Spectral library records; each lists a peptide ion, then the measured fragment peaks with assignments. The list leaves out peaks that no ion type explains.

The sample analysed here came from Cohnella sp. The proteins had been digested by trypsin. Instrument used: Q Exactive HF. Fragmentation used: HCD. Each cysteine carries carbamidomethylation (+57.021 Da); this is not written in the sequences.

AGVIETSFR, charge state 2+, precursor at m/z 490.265
[120.08, 7] "imm F"
[129.07, 7] "b2+"
[175.12, 10] "y1+"
[185.17, 14] "int(VI-CO)"
[200.14, 5] "a3+"
[213.16, 6] "int(VI)"
[215.14, 7] "int(IE-CO)"
[228.13, 51] "b3+"
[243.13, 10] "int(IE)"
[313.22, 8] "a4+"
[341.22, 4] "b4+"
[367.69, 6] "y6-H2O++"
[376.70, 5] "y6++"
[409.22, 11] "y3+"
[510.26, 68] "y4+"
[621.30, 10] "y5-H2O+"
[639.31, 100] "y5+"
[734.38, 4] "y6-H2O+"
[752.39, 87] "y6+"
[851.46, 4] "y7+"
[908.48, 6] "y8+"
Probability correct: 99%

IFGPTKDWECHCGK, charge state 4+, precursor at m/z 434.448
[110.07, 9] "imm H"
[120.08, 100] "imm F"
[129.10, 57] "y1-H2O+"
[130.09, 8] "y1-NH3+"
[147.11, 13] "y1+"
[233.16, 16] "a2+"
[364.17, 10] "y3+"
[473.20, 26] "y11+++"
[492.21, 10] "y12+++"
[492.55, 18] "y12+++ M+1"
[541.24, 12] "y13+++"
[610.25, 10] "y9++"
[660.78, 14] "y10++"
[709.30, 13] "y11++"
[737.81, 19] "y12++"
Probability correct: 99%